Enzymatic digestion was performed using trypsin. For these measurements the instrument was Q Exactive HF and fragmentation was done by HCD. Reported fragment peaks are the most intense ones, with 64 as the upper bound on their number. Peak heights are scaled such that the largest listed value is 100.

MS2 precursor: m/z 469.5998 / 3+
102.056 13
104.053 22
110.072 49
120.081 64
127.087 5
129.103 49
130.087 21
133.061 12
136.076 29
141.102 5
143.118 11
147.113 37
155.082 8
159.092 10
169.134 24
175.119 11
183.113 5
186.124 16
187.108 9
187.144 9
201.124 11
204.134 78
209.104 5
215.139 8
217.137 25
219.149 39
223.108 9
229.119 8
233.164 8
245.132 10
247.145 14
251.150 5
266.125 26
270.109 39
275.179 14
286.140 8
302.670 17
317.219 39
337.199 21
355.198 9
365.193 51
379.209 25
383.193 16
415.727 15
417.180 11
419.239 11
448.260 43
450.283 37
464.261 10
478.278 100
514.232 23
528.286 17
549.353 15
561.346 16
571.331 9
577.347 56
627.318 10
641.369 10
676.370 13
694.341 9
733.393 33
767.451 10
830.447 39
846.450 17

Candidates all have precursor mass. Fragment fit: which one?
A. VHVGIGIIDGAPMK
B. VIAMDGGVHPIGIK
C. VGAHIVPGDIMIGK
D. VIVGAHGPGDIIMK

C, namely VGAHIVPGDIMIGK. Matched b and y fragment ions: 1 for A, 2 for B, 13 for C and 5 for D.

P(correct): 99%
Peak assignments: 478.278 b5, 204.134 y2, 577.347 b6, 365.193 b4, 129.103 a2, 110.072 imm(H), 448.260 y4, 270.109 int. PGD, 317.219 y3, 830.447 y8, 450.283 a5, 147.113 y1, 733.393 y7, 266.125 int. GAH, 217.137 int. IM-CO, 379.209 int. GAHI, 514.232 int. PGDIM, 104.053 imm(M), 130.087 y1-NH3, 337.199 a4, 846.450 b9, 383.193 int. PGDI, 561.346 y5, 186.124 y2-H2O, 549.353 a6, 415.727 y8^2, 676.370 y6, 201.124 int. DI-CO, 417.180 int. GDIM, 245.132 int. IM, 627.318 int. PGDIMI, 187.108 y2-NH3, 155.082 int. PG, 229.119 int. DI, 286.140 int. GDI, 127.087 int. PG-CO, 209.104 int. AH, 251.150 int. HI